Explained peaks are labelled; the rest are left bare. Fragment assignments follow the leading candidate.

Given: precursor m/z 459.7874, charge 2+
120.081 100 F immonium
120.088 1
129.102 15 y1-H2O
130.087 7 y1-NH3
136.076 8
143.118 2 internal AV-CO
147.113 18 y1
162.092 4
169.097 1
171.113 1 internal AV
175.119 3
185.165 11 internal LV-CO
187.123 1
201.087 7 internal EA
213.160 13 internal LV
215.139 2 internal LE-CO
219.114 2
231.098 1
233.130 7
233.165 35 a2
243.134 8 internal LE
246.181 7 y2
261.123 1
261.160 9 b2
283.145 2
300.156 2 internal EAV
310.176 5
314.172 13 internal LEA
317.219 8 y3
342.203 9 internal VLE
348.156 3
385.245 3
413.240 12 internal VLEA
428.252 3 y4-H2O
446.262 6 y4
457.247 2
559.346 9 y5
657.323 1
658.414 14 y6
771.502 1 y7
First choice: FLVLEAVK
Estimated probability: 0.99
Molecular formula: C45H75N9O11
Calculated monoisotopic mass: 917.5586 Da
Precursor mass error: +1.8 ppm
Matched intensity: 87%
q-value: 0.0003
Protein: Tex protein, putative (TDE_1012, Q73NY8)
Position in protein: 371-378
Organism: Treponema denticola
Precursor neutral mass: 917.560 Da
Order taken from the database: none

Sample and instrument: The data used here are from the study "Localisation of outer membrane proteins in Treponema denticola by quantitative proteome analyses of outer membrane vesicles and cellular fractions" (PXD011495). The sample was obtained from Treponema denticola ATCC 35405. Conditions of this sample: strain: ATCC 35405. Enzyme: trypsin. Peptides were fragmented with HCD and the spectra were recorded on Q Exactive.